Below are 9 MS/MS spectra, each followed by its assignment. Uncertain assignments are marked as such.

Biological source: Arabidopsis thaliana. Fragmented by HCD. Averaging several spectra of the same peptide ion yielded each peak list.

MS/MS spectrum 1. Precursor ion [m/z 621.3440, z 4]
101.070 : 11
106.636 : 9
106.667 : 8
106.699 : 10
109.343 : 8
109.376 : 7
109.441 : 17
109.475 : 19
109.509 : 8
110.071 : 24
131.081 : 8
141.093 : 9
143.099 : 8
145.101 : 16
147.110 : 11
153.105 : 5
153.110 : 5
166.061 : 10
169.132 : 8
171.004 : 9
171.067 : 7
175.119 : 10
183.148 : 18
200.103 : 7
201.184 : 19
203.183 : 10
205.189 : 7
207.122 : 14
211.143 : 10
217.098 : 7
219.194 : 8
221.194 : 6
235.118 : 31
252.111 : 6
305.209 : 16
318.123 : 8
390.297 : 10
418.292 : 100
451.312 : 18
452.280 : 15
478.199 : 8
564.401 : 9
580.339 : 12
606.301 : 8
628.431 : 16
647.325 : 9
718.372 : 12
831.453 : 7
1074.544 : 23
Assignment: [iTRAQ8plex]-IPLFSAAGLPHNEIAAQIC[Carbamidomethyl]R
How sure: 0.90
Labelled peaks: 418.292 (b1+); 110.071 (immonium H); 1074.544 (y9+); 305.209 (tag ion); 628.431 (b3+); 718.372 (y6+); 101.070 (immonium Q); 390.297 (a1+); 175.119 (y1+); 647.325 (y5+); 478.199 (PHNE internal); 318.123 (y2-NH3+); 606.301 (y10++); 831.453 (y7+); 200.103 (AAG internal)

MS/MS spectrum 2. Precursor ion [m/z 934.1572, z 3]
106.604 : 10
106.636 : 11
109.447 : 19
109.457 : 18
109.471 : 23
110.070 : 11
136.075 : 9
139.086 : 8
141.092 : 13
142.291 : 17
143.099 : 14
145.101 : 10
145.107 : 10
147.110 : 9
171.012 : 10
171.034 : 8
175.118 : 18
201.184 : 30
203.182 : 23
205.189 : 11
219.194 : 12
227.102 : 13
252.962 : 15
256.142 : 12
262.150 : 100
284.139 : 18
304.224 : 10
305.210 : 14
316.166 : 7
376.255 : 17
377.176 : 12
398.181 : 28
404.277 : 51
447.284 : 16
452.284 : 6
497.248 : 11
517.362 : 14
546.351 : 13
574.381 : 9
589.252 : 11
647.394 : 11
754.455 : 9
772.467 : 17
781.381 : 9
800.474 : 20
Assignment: [iTRAQ8plex]-VLGPEPWNVAYVEPSIRPDDSR
How sure: 0.90
From protein: Glycine--tRNA ligase, chloroplastic/mitochondrial 2 (EDD1, Q8L785)
Labelled peaks: 262.150 (y2+); 404.277 (b1+); 398.181 (PWN internal); 800.474 (b5+); 175.118 (y1+); 517.362 (b2+); 305.210 (tag ion); 377.176 (y3+); 589.252 (y5+); 497.248 (PWNV internal); 136.075 (immonium Y); 574.381 (b3+)

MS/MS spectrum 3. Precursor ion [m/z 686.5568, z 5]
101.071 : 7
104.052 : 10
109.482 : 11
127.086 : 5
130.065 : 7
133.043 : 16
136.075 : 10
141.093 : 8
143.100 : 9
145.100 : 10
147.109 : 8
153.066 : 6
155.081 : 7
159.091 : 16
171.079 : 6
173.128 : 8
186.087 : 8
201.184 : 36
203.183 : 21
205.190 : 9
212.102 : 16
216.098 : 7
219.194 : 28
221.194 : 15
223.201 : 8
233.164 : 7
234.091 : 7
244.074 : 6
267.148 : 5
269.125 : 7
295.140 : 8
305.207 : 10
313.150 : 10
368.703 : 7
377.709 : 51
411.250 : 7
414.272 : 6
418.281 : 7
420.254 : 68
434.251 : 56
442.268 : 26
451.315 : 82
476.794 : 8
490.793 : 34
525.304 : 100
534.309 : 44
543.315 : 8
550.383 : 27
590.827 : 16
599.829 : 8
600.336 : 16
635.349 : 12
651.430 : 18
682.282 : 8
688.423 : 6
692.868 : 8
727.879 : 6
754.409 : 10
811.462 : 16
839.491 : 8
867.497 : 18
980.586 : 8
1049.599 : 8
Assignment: [iTRAQ8plex]-HTGPGILSMANAGPNTN[Deamidated]GSQFFIC[Carbamidomethyl]TVK[iTRAQ8plex]
How sure: 0.60
Alternative assignments: [iTRAQ8plex]-HTGPGILSMANAGPN[Deamidated]TNGSQFFIC[Carbamidomethyl]TVK[iTRAQ8plex] (0.15); [iTRAQ8plex]-HTGPGILSMAN[Deamidated]AGPNTNGSQFFIC[Carbamidomethyl]TVK[iTRAQ8plex] (0.10); [iTRAQ8plex]-HTGPGILSMANAGPNTNGSQ[Deamidated]FFIC[Carbamidomethyl]TVK[iTRAQ8plex] (0.10)
The peaks do not settle the modification site.
From protein: Peptidyl-prolyl cis-trans isomerase CYP20-3, chloroplastic (CYP20-3, P34791)
Labelled peaks under the best match: 525.304 (b2-H2O+); 451.315 (y1+); 434.251 (b6++); 377.709 (b5++); 534.309 (b8++); 490.793 (b7++); 550.383 (y2+); 442.268 (b1+); 867.497 (b6+); 651.430 (y3+); 811.462 (y4+); 590.827 (b9-H2O++); 212.102 (PN internal); 600.336 (b3+); 133.043 (immonium C(cam)); 635.349 (b10++); 313.150 (PNT internal); 754.409 (b5+); 104.052 (immonium M); 305.207 (tag ion); 980.586 (b7+); 543.315 (b2+); 839.491 (a6+); 186.087 (AN internal); 599.829 (b9++); 295.140 (FF internal); 1049.599 (b8-H2O+); 155.081 (GP internal); 216.098 (NT internal); 269.125 (GPN internal); 101.071 (immonium Q); 368.703 (b5-H2O++); 727.879 (b12++); 414.272 (a1+); 267.148 (FF-CO internal); 127.086 (GP-CO internal)

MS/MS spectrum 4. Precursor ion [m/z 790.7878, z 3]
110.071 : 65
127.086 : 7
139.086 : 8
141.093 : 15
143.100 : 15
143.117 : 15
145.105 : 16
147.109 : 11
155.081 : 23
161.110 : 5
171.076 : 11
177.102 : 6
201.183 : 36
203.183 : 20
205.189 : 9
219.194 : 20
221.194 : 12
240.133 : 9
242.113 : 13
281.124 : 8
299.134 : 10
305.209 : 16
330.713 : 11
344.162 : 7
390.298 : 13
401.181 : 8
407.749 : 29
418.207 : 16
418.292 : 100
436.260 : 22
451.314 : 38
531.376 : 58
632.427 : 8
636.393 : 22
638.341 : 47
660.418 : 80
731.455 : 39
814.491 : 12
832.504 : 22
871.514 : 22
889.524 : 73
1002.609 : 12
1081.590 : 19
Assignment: [iTRAQ8plex]-LLEATGISTVPGSGFGQK[iTRAQ8plex]
How sure: 0.99
Labelled peaks: 418.292 (b1+); 660.418 (b3+); 889.524 (b6+); 531.376 (b2+); 731.455 (b4+); 451.314 (y1+); 155.081 (PG internal); 871.514 (b6-H2O+); 832.504 (b5+); 636.393 (y3+); 1081.590 (y8+); 305.209 (tag ion); 390.298 (a1+); 242.113 (PGS internal); 1002.609 (b7+); 814.491 (b5-H2O+); 299.134 (PGSG internal); 632.427 (a3+); 127.086 (PG-CO internal)

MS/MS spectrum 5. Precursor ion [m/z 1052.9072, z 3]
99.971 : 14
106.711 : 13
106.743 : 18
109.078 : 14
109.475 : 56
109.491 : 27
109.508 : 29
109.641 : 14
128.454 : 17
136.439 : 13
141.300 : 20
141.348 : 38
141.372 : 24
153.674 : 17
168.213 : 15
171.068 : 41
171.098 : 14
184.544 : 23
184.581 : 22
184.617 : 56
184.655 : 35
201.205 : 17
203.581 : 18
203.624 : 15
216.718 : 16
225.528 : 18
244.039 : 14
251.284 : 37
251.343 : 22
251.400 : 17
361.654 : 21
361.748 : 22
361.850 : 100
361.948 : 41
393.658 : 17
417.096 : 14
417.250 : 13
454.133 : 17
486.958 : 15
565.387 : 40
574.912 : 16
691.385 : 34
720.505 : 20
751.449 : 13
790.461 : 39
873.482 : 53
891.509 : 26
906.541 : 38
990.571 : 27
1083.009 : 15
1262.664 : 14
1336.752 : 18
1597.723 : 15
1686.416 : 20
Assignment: [iTRAQ8plex]-LGSEVTVVEFAGDIVPSMDGEIRK[iTRAQ8plex]
How sure: 0.90
From protein: Dihydrolipoyl dehydrogenase 1, mitochondrial (LPD1, Q9M5K3)
Labelled peaks: 873.482 (b6-H2O+); 790.461 (b5+); 906.541 (y5+); 691.385 (b4+); 990.571 (b7+); 891.509 (b6+); 720.505 (y3+); 1336.752 (y9+)

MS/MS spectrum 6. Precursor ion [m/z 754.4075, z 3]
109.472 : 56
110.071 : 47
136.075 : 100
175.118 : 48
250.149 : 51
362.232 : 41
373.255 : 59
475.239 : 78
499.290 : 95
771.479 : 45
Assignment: [iTRAQ8plex]-GHYTEGAELIDAVLDVVR
How sure: 0.90
Labelled peaks: 136.075 (immonium Y); 499.290 (b2+); 475.239 (b6++); 373.255 (y3+); 250.149 (b2++); 175.118 (y1+); 110.071 (immonium H); 771.479 (y7+); 362.232 (b1+)

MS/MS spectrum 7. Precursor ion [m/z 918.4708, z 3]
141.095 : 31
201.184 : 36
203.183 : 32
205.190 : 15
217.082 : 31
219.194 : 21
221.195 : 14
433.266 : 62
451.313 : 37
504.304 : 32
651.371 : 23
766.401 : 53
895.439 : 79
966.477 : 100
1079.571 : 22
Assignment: [iTRAQ8plex]-QAFDEAISELDTLGEESYK[iTRAQ8plex]
How sure: 0.90
Labelled peaks: 966.477 (b6+); 895.439 (b5+); 433.266 (b1+); 766.401 (b4+); 451.313 (y1+); 504.304 (b2+); 217.082 (SE internal); 651.371 (b3+); 1079.571 (b7+)

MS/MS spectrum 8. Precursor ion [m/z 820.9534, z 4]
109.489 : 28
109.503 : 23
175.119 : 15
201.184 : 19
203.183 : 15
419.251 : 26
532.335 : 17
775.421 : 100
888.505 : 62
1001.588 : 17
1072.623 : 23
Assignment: [iTRAQ8plex]-NLQDIIAILGMDELSEDDK[iTRAQ8plex]LTVAR
How sure: 0.90
Labelled peaks: 775.421 (b4+); 888.505 (b5+); 419.251 (b1+); 1072.623 (b7+); 532.335 (b2+); 1001.588 (b6+); 175.119 (y1+)

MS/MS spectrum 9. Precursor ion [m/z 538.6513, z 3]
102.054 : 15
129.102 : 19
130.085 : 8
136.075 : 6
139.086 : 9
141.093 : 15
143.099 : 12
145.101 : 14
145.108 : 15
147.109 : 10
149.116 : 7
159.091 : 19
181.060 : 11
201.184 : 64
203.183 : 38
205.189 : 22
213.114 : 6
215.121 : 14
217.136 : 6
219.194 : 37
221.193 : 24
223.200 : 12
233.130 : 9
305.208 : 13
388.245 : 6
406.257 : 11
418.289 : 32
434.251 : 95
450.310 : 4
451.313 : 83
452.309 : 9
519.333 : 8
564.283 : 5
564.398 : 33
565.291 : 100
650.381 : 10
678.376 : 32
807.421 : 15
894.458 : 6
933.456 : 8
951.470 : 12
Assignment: [iTRAQ8plex]-EMIESGVIK[iTRAQ8plex]
How sure: 0.99
Labelled peaks: 565.291 (b2+); 434.251 (b1+); 451.313 (y1+); 564.398 (y2+); 678.376 (b3+); 102.054 (immonium E); 807.421 (b4+); 305.208 (tag ion); 951.470 (b6+); 406.257 (a1+); 650.381 (a3+); 452.309 (y1+ isotope); 933.456 (b6-H2O+); 894.458 (b5+)